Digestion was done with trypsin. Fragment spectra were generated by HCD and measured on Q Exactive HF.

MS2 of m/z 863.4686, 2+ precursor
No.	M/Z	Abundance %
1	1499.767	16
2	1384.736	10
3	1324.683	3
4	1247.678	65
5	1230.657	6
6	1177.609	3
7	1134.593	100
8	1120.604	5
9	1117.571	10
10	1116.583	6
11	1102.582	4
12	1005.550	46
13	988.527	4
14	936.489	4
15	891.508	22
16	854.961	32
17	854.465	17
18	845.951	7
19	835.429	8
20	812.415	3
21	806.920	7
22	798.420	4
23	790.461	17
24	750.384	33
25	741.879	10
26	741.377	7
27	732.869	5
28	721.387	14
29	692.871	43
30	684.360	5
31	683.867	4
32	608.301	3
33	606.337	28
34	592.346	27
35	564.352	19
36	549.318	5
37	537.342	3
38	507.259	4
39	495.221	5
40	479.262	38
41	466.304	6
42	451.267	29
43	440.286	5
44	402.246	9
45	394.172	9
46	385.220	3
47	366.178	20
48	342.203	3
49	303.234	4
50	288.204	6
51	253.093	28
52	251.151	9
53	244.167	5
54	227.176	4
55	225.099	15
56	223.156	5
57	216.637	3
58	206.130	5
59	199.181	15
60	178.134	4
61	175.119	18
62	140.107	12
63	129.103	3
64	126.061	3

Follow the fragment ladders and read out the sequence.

In neutral form, the 2+ precursor at m/z 863.4686 has a mass of 1724.923 Da.

In the y series, reading runs from the C-terminus and begins at water plus a proton (19.018):
y1 175.119: +156.101 = R
y2 288.204: +113.085 = L/I
y3 402.246: +114.042 = N
y4 549.318: +147.072 = F
y5 606.337: +57.019 = G
y? 790.461: +184.124 = a gap that could be A + L/I
y? 891.508: +101.047 = T
y? 1005.550: +114.042 = N
y? 1134.593: +129.043 = E
y? 1247.678: +113.085 = L/I
y? 1384.736: +137.058 = H
y? 1499.767: +115.031 = D
Step from the last y ion to MH+: 226.16 = tentatively L/I + L/I

b series read N-terminus first; origin at a proton (1.007):
b2 227.176: +226.169 = tentatively L/I + L/I
b3 342.203: +115.027 = D
b4 479.262: +137.059 = H
b5 592.346: +113.084 = L/I
b6 721.387: +129.041 = E
b7 835.429: +114.042 = N
b8 936.489: +101.060 = T
b? 1120.604: +184.115 = a gap that could be A + L/I
b? 1324.683: +204.079 = a gap that could be F + G
Between the last b ion and the whole peptide (MH+ - H2O): 383.24 = an open gap

What the steps support is (226.169 Da)DHLENT(184.115 Da)GFNLR; they leave the rest open. Any L could be I.

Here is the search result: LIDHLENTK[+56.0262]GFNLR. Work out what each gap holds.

226.169 Da is LI, whose residues add up to 226.168.
184.115 Da is K[+56.0262], whose residues add up to 184.121.
Calculated mass 1724.921 Da; observed 1724.923 Da.

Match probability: 0.90
Fragment assignments: 1134.593: y9, 1247.678: y10, 1005.550: y8, 692.871: y11 2+, 479.262: b4, 750.384: y12 2+, 854.961: parent-NH3 2+, 451.267: a4, 606.337: y5, 253.093: internal DH, 592.346: b5, 891.508: y7, 366.178: internal IDH, 564.352: a5, 175.119: y1, 854.465: parent-H2O 2+, 790.461: y6, 1499.767: y12, 225.099: internal DH-CO, 199.181: a2, 721.387: b6, 741.879: y12-NH3 2+, 1384.736: y11, 1117.571: y9-NH3, 251.151: internal HL, 402.246: y3, 835.429: b7, 741.377: y12-H2O 2+, 806.920: y13 2+, 1116.583: y9-H2O, 288.204: y2, 1230.657: y10-NH3, 495.221: internal DHLE, 223.156: internal HL-CO, 684.360: y11-NH3 2+, 549.318: y4, 1120.604: b9, 798.420: y13-NH3 2+, 936.489: b8, 988.527: y8-NH3, 227.176: b2, 683.867: y11-H2O 2+, 1102.582: b9-H2O, 1324.683: b11, 342.203: b3, 385.220: y3-NH3